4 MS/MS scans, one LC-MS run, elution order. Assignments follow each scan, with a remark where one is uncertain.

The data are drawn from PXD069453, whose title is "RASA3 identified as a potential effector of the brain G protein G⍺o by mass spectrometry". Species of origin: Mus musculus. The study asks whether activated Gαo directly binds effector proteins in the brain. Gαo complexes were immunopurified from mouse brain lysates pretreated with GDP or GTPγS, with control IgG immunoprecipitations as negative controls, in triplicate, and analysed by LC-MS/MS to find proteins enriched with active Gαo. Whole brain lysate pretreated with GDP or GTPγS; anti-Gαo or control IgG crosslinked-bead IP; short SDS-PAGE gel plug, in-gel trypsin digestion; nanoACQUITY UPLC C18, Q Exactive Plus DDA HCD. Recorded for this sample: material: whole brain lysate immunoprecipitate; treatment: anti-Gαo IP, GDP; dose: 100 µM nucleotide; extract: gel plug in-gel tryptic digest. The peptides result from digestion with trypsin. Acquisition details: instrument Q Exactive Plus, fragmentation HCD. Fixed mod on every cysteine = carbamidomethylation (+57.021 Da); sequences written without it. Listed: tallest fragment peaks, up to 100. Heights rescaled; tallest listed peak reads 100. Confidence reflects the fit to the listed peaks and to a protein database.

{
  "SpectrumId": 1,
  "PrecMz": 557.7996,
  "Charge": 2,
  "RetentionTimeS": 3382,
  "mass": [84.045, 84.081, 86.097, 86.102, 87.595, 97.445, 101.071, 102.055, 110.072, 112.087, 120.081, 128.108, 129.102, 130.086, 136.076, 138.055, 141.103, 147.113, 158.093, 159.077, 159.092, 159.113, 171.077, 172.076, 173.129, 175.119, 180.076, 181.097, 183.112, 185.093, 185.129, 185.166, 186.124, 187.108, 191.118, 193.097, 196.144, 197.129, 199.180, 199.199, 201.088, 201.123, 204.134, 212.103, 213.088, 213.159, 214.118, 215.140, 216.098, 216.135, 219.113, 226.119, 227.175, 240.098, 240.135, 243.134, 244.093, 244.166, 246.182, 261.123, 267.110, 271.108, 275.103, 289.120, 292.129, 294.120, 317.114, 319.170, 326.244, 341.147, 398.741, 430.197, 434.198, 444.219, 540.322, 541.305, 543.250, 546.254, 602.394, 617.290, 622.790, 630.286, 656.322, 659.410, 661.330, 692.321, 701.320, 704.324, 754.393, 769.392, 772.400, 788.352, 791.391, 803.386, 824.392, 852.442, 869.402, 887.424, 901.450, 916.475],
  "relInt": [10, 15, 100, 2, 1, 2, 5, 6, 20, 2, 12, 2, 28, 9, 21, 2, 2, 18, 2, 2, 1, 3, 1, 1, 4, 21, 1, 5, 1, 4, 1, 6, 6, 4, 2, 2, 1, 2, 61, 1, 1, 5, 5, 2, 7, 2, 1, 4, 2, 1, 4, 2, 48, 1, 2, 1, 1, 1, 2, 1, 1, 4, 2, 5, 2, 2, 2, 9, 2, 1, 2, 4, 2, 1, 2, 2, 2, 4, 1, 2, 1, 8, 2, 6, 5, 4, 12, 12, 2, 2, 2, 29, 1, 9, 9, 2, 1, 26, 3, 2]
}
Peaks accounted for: nothing assigned
Call: not identified
Precursor neutral mass: 1113.585 Da

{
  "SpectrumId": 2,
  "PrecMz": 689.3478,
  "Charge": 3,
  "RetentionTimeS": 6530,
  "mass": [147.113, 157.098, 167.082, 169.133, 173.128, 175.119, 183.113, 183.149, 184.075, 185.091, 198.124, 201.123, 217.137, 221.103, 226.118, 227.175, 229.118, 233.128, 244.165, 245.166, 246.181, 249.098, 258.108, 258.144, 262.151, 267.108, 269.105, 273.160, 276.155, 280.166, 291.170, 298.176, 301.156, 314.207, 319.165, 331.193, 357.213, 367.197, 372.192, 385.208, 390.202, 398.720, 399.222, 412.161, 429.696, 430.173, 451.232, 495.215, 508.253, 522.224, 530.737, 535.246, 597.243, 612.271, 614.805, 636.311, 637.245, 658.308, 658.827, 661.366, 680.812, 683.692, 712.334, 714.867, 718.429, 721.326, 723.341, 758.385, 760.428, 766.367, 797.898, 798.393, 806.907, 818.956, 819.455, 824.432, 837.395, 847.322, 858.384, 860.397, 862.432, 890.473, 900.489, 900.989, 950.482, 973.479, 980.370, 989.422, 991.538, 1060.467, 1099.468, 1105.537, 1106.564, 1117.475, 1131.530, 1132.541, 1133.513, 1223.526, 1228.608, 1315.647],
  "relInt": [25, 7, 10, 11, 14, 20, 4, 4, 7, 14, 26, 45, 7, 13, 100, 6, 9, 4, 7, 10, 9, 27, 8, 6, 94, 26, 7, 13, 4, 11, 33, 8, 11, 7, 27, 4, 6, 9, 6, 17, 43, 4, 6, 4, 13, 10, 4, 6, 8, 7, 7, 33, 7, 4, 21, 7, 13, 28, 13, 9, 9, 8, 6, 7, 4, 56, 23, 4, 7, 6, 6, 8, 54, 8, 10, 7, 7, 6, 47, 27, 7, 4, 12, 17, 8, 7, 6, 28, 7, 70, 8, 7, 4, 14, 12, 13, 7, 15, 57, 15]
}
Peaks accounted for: 175.119 = y1 +R; 451.232 = y3 +FE; 226.118 = y3^2+; 508.253 = y4 +G; 636.311 = y5 +Q; 723.341 = y6 +S; 860.397 = y7 +H; 973.479 = y8 +L; 1228.608 = y11 +PAS; 614.805 = y11^2+; 1315.647 = y12 +S; 714.867 = y13^2+ +L; 758.385 = y14^2+ +S; 806.907 = y15^2+ +P; 229.118 = b2 +DL; 797.898 = y15-18^2+; 798.393 = y15-17^2+; 862.432 = y16-17^2+; 201.123 = a2; 298.176 = a3; 385.208 = internal PSLS
Call: DLPQPSLSPASLHSQGFER (confidence 99%)
Chemical formula: C90H140N26O30
Explained intensity: 29%
Backbone bonds with an ion: 13 of 18
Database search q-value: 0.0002
Organism: Mus musculus
Precursor neutral mass: 2065.022 Da

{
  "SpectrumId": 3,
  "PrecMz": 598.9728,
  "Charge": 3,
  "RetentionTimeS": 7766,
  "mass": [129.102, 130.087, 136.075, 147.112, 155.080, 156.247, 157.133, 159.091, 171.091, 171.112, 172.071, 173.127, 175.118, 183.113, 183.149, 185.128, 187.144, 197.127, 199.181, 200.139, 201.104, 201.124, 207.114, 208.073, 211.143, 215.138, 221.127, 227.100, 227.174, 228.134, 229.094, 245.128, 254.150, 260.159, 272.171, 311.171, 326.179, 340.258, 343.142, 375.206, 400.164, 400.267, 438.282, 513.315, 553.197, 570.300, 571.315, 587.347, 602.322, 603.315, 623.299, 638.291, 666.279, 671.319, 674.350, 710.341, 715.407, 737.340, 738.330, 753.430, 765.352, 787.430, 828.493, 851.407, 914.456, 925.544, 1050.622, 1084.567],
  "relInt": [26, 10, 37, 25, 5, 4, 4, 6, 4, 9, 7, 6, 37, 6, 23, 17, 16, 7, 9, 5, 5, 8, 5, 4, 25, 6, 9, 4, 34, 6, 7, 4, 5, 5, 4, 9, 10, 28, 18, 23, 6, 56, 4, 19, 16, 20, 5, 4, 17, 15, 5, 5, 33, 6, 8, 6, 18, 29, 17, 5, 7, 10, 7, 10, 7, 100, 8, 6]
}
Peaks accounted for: 147.112 = y1 +K; 375.206 = y3 +PM; 603.315 = y5 +VE; 674.350 = y6 +A; 787.430 = y7 +L; 553.197 = b5; 666.279 = b6 +I; 765.352 = b7 +V; 129.102 = y1-18; 130.087 = y1-17
Call: HNADDIVATALAVEPMK (confidence 95%)
Chemical formula: C77H127N21O26S
Explained intensity: 19%
Backbone bonds with an ion: 8 of 16
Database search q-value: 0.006
Precursor neutral mass: 1793.897 Da

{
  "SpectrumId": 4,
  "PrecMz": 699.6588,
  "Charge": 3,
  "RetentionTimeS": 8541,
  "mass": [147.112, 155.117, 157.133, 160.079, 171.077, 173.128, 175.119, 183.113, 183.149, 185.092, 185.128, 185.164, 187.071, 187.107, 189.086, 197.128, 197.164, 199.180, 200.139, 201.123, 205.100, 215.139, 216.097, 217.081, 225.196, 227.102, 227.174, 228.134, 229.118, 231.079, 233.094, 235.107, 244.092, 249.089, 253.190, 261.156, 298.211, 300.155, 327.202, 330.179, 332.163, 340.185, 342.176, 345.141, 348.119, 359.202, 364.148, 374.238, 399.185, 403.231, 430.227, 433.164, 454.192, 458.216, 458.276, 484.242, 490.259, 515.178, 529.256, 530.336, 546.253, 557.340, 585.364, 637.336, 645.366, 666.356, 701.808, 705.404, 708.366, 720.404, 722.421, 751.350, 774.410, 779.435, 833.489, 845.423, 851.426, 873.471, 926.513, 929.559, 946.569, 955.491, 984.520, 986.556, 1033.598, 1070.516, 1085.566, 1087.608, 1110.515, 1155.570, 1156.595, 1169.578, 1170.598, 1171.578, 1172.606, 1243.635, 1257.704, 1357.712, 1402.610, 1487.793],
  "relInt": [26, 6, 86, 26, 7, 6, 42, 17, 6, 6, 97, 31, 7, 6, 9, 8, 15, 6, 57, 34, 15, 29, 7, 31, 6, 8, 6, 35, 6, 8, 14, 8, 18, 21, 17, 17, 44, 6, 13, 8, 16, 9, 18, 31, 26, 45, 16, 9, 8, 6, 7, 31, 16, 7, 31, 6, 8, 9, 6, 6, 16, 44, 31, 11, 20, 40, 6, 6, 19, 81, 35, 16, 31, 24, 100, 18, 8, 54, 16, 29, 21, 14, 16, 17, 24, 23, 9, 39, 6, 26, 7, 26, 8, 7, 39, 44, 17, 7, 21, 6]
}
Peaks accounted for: 147.112 = y1 +K; 403.231 = y4 +GAQ; 490.259 = y5 +S; 637.336 = y6 +F; 708.366 = y7 +A; 845.423 = y8 +H; 1155.570 = y10 +FY; 1402.610 = y12 +SC; 701.808 = y12^2+; 751.350 = y13^2+ +V; 185.128 = b2 +AI; 332.163 = b3 +M(ox); 157.133 = a2
Call: AIM(ox)TYVSCFYHAFSGAQK (confidence 98%)
Chemical formula: C95H137N23O27S2
Explained intensity: 17%
Backbone bonds with an ion: 11 of 17
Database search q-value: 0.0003
Organism: Mus musculus
Precursor neutral mass: 2095.955 Da